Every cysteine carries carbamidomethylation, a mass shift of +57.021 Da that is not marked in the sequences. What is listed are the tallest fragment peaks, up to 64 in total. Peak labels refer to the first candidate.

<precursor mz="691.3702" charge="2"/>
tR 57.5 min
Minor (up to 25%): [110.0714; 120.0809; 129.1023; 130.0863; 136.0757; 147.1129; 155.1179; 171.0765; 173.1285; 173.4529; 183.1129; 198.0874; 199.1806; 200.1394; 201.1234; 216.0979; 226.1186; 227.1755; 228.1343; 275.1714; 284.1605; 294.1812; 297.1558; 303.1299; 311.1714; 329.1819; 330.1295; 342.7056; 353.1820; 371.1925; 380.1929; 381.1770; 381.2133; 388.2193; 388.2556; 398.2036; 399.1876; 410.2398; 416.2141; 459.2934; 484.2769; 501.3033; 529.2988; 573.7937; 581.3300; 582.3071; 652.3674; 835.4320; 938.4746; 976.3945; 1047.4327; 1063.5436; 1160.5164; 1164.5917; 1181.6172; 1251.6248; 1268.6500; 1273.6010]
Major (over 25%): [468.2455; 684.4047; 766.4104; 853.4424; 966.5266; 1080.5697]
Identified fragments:
147.11  y1
294.18  y2
381.21  y3
468.25  y4
581.33  y5
652.37  y6
766.41  y7
853.44  y8
966.53  y9
1080.57  y10
1181.62  y11
1268.65  y12
201.12  b2
416.21  b4
529.30  b5
129.10  y1-H2O
130.09  y1-NH3
835.43  y8-H2O
1063.54  y10-NH3
1164.59  y11-NH3
582.31  y11-H2O^2
1251.62  y12-NH3
183.11  b2-H2O
284.16  b3-H2O
398.20  b4-H2O
399.19  b4-NH3
173.13  a2
388.22  a4
501.30  a5
198.09  int TN-H2O
200.14  int NL-CO
216.10  int TN
228.13  int NL
303.13  int STN
311.17  int TNL-H2O
329.18  int TNL
120.08  Imm-F
Peptide: LSTNLSNALSSFK
Reliability: confident
Chemical formula: C60H100N16O21
Calculated mass: 1380.7249 Da
Precursor mass error: +0.7 ppm
Cleavages seen: 12 of 12
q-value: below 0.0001
Measured neutral mass: 1380.726 Da
Residues whose order the peaks leave open: none

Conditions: Species listed for the study: Sulfurospirillum multivorans and Sulfurospirillum cavolei NBRC 109482. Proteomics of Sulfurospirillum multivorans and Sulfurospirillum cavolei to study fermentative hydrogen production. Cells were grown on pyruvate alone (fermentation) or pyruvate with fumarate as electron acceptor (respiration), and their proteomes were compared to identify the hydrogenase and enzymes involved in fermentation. Conditions of this sample: material: cells; extract: crude extract, short SDS gel cleanup. Enzyme: trypsin. Instrument: Orbitrap Fusion; fragmentation: HCD.